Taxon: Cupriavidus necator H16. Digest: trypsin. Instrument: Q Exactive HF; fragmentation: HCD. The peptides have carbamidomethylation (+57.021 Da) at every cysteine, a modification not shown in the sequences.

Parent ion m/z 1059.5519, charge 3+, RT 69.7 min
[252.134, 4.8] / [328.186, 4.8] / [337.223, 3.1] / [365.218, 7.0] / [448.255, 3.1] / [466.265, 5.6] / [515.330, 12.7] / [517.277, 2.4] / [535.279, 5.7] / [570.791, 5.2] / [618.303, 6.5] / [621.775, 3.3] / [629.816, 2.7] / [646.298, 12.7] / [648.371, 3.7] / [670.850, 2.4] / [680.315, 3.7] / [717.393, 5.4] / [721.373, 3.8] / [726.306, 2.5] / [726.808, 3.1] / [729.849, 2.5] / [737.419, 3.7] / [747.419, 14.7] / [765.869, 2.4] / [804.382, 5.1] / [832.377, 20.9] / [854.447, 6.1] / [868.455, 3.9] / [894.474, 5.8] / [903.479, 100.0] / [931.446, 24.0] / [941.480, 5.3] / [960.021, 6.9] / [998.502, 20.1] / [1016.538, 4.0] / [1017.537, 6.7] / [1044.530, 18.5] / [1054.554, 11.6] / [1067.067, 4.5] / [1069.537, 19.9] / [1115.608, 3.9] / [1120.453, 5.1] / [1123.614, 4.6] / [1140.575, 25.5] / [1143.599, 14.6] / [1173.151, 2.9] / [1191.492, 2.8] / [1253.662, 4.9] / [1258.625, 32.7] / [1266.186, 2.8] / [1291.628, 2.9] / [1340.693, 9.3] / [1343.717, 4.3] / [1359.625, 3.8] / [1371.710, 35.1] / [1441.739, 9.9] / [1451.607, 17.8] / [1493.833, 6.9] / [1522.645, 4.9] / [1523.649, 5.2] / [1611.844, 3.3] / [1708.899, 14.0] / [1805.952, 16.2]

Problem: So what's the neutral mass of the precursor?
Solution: It comes to 3175.634 Da, via (m/z − 1.00728) × 3.

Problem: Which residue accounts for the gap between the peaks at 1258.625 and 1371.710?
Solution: A difference of 113.085 is observed; it matches leucine or isoleucine (L/I), residue mass 113.084.

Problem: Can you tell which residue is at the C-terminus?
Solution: R = arginine.

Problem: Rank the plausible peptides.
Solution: VDFFHWVLVDIPPGLTSIAAGSHSDGVIAR 99%

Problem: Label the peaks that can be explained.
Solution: [(515.330, "y5"), (717.393, "y7"), (854.447, "y8"), (941.480, "y9"), (998.502, "y10"), (1069.537, "y11"), (1140.575, "y12"), (570.791, "y12^2"), (1253.662, "y13"), (1340.693, "y14"), (670.850, "y14^2"), (1441.739, "y15"), (721.373, "y15^2"), (1611.844, "y17"), (1708.899, "y18"), (1805.952, "y19"), (903.479, "y19^2"), (960.021, "y20^2"), (1017.537, "y21^2"), (1067.067, "y22^2"), (1123.614, "y23^2"), (1173.151, "y24^2"), (1266.186, "y25^2"), (646.298, "b5"), (832.377, "b6"), (931.446, "b7"), (1044.530, "b8"), (1143.599, "b9"), (1258.625, "b10"), (629.816, "b10^2"), (1371.710, "b11"), (894.474, "y19-18^2"), (618.303, "a5"), (804.382, "a6"), (1016.538, "a8"), (1115.608, "a9"), (1343.717, "a11"), (252.134, "int(PPG)"), (328.186, "int(LVD)"), (365.218, "int(IPPG)"), (466.265, "int(PPGLT)")]
Likely interfering peptide: LEEHGAMEYTVVVAAAASDSAAMQYLAPYAGCTMGEYFR/4 at m/z 1058.48, with y9 1120.453, y10 1191.492, b12 1359.625, y12 1451.607, y13 1522.645